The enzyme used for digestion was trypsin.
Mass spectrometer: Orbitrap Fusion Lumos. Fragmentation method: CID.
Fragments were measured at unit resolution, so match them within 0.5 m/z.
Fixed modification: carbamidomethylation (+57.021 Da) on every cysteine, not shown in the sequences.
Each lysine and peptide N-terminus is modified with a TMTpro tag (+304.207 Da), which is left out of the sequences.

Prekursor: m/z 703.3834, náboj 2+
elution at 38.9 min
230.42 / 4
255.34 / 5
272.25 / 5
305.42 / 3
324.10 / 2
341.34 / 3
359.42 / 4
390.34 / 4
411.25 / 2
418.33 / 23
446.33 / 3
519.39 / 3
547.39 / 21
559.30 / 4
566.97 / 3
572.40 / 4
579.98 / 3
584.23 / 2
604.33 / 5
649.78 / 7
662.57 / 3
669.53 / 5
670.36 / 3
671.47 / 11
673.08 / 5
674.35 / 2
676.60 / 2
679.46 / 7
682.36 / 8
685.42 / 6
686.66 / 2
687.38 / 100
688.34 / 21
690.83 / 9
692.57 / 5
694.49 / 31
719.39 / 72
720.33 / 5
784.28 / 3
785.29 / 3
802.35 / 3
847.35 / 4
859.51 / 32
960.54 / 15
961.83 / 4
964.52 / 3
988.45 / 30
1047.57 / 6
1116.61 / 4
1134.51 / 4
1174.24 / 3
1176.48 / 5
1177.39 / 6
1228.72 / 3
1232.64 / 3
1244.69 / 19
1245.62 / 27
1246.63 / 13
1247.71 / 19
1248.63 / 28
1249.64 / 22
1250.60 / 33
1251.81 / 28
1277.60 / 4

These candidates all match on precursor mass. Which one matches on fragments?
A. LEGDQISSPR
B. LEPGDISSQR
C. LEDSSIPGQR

LEGDQISSPR, choice A.

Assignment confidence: almost certain, 99%
Interpreted peaks: 272.25 y2, 390.34 a1, 418.33 b1, 446.33 y4, 519.39 a2, 547.39 b2, 559.30 y5, 604.33 b3, 687.38 y6, 688.34 y6 isotope, 694.49 precursor-H2O++, 719.39 b4, 720.33 b4 isotope, 785.29 y7-NH3, 802.35 y7, 847.35 b5, 859.51 y8, 960.54 b6, 988.45 y9, 1047.57 b7, 1116.61 b8-H2O, 1134.51 b8